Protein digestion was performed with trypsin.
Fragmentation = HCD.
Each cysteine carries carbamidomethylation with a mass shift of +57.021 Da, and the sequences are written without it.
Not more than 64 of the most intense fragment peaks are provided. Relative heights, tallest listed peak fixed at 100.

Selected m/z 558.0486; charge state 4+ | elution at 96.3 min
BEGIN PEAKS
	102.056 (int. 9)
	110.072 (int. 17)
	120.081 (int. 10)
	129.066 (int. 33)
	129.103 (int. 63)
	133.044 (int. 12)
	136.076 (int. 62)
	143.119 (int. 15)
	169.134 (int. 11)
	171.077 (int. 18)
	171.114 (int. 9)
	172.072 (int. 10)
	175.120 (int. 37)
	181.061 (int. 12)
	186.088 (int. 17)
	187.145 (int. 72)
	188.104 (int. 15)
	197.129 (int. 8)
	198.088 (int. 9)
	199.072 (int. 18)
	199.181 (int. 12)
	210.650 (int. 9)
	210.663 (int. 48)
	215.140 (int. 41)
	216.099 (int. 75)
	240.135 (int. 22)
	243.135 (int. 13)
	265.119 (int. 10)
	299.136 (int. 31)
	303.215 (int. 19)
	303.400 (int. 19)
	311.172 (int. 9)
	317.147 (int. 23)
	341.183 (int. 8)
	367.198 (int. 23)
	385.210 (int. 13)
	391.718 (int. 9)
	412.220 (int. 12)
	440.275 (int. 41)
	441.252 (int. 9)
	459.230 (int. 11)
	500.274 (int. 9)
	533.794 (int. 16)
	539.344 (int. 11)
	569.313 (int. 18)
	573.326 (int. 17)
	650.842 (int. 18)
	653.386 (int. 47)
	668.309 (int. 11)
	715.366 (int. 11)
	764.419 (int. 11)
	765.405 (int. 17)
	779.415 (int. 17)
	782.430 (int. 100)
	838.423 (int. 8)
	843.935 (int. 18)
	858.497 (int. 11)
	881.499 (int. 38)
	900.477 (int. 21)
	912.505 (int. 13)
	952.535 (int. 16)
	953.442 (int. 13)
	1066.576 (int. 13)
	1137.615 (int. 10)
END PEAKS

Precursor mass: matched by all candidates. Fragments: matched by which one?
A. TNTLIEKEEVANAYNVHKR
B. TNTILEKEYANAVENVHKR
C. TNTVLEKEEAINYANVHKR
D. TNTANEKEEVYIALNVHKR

B, peptide TNTILEKEYANAVENVHKR. How many b and y ions does each candidate match? 12 for A, 21 for B, 7 for C and 7 for D.

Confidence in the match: 99%
Peak annotations: [(175.12, "y(1)"), (303.22, "y(2)"), (440.28, "y(3)"), (539.34, "y(4)"), (653.39, "y(5)"), (782.43, "y(6)"), (391.72, "y(6)++"), (881.50, "y(7)"), (441.25, "y(7)++"), (952.54, "y(8)"), (1066.58, "y(9)"), (533.79, "y(9)++"), (1137.62, "y(10)"), (569.31, "y(10)++"), (650.84, "y(11)++"), (715.37, "y(12)++"), (779.42, "y(13)++"), (843.94, "y(14)++"), (900.48, "y(15)++"), (216.10, "b(2)"), (317.15, "b(3)"), (764.42, "y(6)-H2O"), (765.41, "y(6)-NH3"), (198.09, "b(2)-H2O"), (199.07, "b(2)-NH3"), (299.14, "b(3)-H2O"), (412.22, "b(4)-H2O"), (188.10, "a(2)"), (143.12, "internal-AV-CO"), (171.11, "internal-AV"), (186.09, "internal-AN"), (187.15, "internal-TI-CO"), (197.13, "internal-TI-H2O"), (215.14, "internal-TI"), (243.14, "internal-LE"), (500.27, "internal-LEKE"), (102.06, "immonium E"), (110.07, "immonium H"), (136.08, "immonium Y")]